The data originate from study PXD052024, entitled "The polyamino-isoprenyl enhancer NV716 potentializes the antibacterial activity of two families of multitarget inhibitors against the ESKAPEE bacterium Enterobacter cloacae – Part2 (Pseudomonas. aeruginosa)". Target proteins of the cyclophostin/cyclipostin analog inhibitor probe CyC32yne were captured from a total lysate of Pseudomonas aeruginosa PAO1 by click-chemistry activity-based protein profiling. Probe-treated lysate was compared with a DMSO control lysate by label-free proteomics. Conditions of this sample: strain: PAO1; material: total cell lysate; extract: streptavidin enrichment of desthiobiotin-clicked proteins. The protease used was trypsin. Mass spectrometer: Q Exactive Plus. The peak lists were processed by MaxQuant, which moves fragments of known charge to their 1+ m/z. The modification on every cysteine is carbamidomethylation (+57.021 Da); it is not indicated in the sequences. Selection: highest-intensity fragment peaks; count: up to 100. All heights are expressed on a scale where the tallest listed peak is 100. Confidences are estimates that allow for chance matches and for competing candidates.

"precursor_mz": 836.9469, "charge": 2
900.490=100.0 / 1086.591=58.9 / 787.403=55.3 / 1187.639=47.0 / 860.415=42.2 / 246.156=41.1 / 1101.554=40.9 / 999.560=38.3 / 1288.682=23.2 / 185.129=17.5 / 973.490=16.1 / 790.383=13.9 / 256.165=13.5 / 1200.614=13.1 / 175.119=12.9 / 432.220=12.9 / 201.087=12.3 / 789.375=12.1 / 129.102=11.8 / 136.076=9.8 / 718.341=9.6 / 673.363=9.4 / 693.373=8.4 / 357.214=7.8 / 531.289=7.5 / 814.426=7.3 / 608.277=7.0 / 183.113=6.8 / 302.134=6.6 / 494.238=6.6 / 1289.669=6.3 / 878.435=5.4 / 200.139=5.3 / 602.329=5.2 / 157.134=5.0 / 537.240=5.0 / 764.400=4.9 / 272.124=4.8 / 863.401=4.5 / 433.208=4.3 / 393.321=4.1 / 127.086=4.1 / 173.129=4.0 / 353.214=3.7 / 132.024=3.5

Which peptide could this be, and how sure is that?
LAAETTSVLNAAVADAR
Confidence in the match: 0.99

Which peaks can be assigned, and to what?
157.134  a2
175.119  y1
185.129  b2
201.087  int AE
246.156  y2
256.165  b3
272.124  int AAE
302.134  int AET
432.220  y4
531.289  y5
602.329  y6
673.363  y7
787.403  y8
900.490  y9
999.560  y10
1086.591  y11
1187.639  y12
1288.682  y13

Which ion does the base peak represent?
At m/z 900.490 the ion is y9, which denotes the last 9 residues (LNAAVADAR), charge 1+.

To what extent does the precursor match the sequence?
The theoretical m/z is 836.9469, which gives an error of +0.1 ppm.